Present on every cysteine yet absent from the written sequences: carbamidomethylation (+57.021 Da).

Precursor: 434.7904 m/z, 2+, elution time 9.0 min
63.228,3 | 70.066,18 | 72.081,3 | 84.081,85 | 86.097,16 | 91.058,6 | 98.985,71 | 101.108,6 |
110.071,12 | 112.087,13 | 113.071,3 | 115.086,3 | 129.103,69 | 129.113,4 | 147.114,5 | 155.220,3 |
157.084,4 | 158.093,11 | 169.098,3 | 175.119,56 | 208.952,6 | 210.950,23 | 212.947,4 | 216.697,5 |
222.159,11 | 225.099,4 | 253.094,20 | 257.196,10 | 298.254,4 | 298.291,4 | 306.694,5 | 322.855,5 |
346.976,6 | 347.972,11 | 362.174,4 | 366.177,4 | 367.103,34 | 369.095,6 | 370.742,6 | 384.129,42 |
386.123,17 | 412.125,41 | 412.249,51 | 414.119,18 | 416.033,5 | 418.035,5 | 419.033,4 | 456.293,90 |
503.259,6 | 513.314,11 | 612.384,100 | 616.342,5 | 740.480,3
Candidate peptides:
#1 KKPNILR (0.90)
Elemental formula: C39H73N13O9; Monoisotopic mass: 867.5654 Da; Mass error: +0.9 ppm; Matched intensity: 35%; Bonds covered: 3 of 6; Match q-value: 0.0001; Source protein: Small ribosomal subunit protein bS18A (rpsR1, Q0RTD6); Residues: 13-19; Species: Frankia alni; Stretches of unproven order: P3-L6
Matched peaks: 175.12 (y1), 612.38 (y5), 306.69 (y5(2+)), 740.48 (y6), 370.74 (y6(2+)), 257.20 (b2), 158.09 (y1-NH3), 101.11 (a1), 70.07 (immonium P), 84.08 (immonium K-NH3), 86.10 (immonium L/I), 112.09 (immonium R-NH3), 129.11 (immonium R)

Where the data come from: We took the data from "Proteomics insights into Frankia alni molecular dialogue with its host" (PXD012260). Organism(s): Frankia alni ACN14a. Sample conditions: strain: ACN14a. The digestion used trypsin. Instrument for these spectra: Q Exactive.